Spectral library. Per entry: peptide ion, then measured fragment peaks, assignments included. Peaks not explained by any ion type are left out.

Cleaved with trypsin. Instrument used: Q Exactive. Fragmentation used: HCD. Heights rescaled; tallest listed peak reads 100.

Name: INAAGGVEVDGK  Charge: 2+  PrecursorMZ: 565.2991
84.045 22 immonium E-H2O
84.081 27 immonium K-NH3
86.097 100 immonium L/I
87.056 9 immonium N
102.055 8 immonium E
129.102 55 y(1)-H2O+
130.086 10 y(1)-NH3+
147.113 20 y(1)+
186.088 8 internal AGG
186.123 7 y(2)-H2O+
187.108 9 y(2)-NH3+
200.139 15 a(2)+
204.134 16 y(2)+
228.134 34 b(2)+
299.171 15 b(3)+
760.383 21 y(8)+
831.417 15 y(9)+
902.455 17 y(10)+
1016.509 10 y(11)+
Probability: 99%